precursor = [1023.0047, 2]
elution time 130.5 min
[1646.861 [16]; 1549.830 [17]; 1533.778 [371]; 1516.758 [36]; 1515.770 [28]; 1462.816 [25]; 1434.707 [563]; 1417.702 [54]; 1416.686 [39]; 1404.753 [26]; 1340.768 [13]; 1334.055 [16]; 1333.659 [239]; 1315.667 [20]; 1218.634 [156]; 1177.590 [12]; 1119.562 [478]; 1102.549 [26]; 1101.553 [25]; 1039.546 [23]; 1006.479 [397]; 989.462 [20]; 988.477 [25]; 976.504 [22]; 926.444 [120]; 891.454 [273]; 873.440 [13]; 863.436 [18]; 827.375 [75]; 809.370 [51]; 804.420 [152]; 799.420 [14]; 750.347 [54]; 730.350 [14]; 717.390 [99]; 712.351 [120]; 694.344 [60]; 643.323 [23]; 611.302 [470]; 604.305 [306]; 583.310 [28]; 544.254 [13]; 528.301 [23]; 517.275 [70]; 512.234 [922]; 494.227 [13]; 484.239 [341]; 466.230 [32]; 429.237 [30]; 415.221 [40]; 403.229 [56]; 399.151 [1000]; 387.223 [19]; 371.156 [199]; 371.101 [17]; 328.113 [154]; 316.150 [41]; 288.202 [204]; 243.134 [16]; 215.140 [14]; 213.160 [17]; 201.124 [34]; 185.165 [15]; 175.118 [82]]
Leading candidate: (pyro)-QTDAIVTDVLDSSISNDLR - 99%
Elemental formula: C85H141N23O35 | Calculated mass: 2043.9960 Da | Share of listed intensity explained: 94% | Backbone bonds with an ion: 16 of 18 | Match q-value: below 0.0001
Interpreted peaks: y1 at 175.12 | IV-CO internal at 185.17 | VT internal at 201.12 | IV internal at 213.16 | y2 at 288.20 | VTD internal at 316.15 | b3 at 328.11 | a4 at 371.16 | b4 at 399.15 | y3 at 403.23 | VTDV internal at 415.22 | IVTD internal at 429.24 | a5 at 484.24 | b5-H2O at 494.23 | b5 at 512.23 | y4 at 517.28 | a6 at 583.31 | y5 at 604.31 | b6 at 611.30 | b7-H2O at 694.34 | b7 at 712.35 | y6 at 717.39 | y7 at 804.42 | b8-H2O at 809.37 | b8 at 827.38 | y8-H2O at 873.44 | y8 at 891.45 | b9 at 926.44 | y9-H2O at 988.48 | y9 at 1006.48 | y10-H2O at 1101.55 | y10-H2O+i at 1102.55 | y10 at 1119.56 | y11 at 1218.63 | y12 at 1333.66 | y13-H2O at 1416.69 | y13 at 1434.71 | y14-H2O at 1515.77 | y14-NH3 at 1516.76 | y14 at 1533.78 | y15 at 1646.86

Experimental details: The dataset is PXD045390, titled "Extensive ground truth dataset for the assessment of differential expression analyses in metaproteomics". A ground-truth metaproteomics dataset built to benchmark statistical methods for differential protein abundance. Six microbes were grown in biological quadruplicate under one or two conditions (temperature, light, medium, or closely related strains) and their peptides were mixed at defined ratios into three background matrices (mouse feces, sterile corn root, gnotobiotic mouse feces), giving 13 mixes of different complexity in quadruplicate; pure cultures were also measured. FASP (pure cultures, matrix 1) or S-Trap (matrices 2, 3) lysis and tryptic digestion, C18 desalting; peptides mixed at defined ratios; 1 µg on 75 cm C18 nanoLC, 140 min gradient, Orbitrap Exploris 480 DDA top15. Digestion was done with trypsin. The spectra come from Orbitrap Exploris 480, and fragmentation was by HCD.